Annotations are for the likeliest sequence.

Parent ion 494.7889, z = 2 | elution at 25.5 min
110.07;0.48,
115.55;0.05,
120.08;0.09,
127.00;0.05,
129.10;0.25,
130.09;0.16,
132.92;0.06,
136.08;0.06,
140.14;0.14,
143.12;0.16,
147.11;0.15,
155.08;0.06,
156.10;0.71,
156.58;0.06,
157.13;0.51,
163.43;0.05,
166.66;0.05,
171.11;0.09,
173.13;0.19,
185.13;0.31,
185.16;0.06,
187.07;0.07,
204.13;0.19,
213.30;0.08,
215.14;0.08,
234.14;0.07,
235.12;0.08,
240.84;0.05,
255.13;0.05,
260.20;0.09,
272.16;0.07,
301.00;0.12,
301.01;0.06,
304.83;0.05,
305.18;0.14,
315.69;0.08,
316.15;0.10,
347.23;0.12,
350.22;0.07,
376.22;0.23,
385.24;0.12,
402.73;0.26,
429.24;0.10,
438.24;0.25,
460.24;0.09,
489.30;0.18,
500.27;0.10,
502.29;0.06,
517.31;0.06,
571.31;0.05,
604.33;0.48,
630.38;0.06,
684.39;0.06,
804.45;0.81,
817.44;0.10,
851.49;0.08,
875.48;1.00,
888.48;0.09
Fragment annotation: 147.11 = y1 | 204.13 = y2 | 305.18 = y3 | 376.22 = y4 | 489.30 = y5 | 604.33 = y6 | 804.45 = y7 | 402.73 = y7 2+ | 875.48 = y8 | 438.24 = y8 2+ | 185.13 = b2 | 385.24 = b3 | 500.27 = b4 | 684.39 = b6 | 129.10 = y1-H2O | 130.09 = y1-NH3 | 429.24 = y8-H2O 2+ | 157.13 = a2 | 272.16 = internal AK(lac) | 316.15 = internal K(lac)D
Top hit: IAK(lac)DIATGK
Probability: 0.90
Formula: C43H77N11O15
Error: +3.2 ppm
Matched intensity: 58%
Backbone bonds with an ion: 8 of 8
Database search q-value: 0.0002
Protein match: Trifunctional enzyme subunit alpha, mitochondrial (LOC113206808, A0A6J1SCD5)
Protein positions: 239-247
Observed mass: 987.563 Da
Residues the ladder does not order: none

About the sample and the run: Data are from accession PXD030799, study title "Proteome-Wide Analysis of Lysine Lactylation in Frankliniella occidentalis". Sample: Frankliniella sp. BIOUG14947-G11. Experimental condition: material: whole insect; extract: anti-lactyllysine immunoaffinity enrichment. The proteins underwent trypsin digestion. Acquisition details: instrument Q Exactive HF, fragmentation HCD.